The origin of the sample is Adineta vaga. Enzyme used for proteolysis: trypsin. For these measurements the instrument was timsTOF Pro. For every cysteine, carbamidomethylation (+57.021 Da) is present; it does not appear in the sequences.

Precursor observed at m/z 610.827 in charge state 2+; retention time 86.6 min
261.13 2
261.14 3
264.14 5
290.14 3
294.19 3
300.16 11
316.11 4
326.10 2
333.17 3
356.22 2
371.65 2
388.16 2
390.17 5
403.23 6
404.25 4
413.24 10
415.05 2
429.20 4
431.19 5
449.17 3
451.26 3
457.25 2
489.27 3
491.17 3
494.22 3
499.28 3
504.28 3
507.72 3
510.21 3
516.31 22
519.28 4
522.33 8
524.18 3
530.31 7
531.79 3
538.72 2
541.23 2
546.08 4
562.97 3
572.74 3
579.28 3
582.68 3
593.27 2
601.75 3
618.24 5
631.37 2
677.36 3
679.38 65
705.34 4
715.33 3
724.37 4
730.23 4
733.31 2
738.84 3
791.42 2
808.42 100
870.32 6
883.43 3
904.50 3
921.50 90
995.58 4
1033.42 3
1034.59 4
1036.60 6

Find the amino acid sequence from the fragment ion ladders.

The 2+ precursor ion, m/z 610.827, has neutral mass 1219.639 Da.

y ladder, read from the C-terminal end, beginning with water plus a proton (19.018):
y2 290.14: +271.12 = a gap (could be D + R, in either order)
y3 403.23: +113.09 = L/I
y4 516.31: +113.08 = L/I
y5 679.38: +163.07 = Y
y6 808.42: +129.04 = E
y7 921.50: +113.08 = L/I
y8 1034.59: +113.09 = L/I
From: last y ion; to: whole peptide (MH+); difference: 186.06 = a gap (could be A + D, or E + G, in either order)

b ladder from the N-terminus, baseline proton = 1.007:
b? 300.16: +299.15 = a gap (could be L/I + W, in either order)
b? 413.24: +113.08 = L/I
b? 705.34: +292.10 = a gap (could be E + Y, in either order)

Reading, N- to C-terminus: [186.06 Da]LLEYLL[271.12 Da] (unresolved stretches are given as masses). Any L could be I.

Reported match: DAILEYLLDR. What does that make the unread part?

186.06 = DA (calculated 186.064)
271.12 = DR (calculated 271.128)
The whole peptide comes to 1219.645 Da, against 1219.639 measured.

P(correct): 99%
Fragment ions: 290.14 = y2, 300.16 = b3, 356.22 = internal-ILE, 403.23 = y3, 413.24 = b4, 499.28 = y4-NH3, 516.31 = y4, 519.28 = internal-ILEY, 679.38 = y5, 705.34 = b6, 808.42 = y6, 921.50 = y7, 1034.59 = y8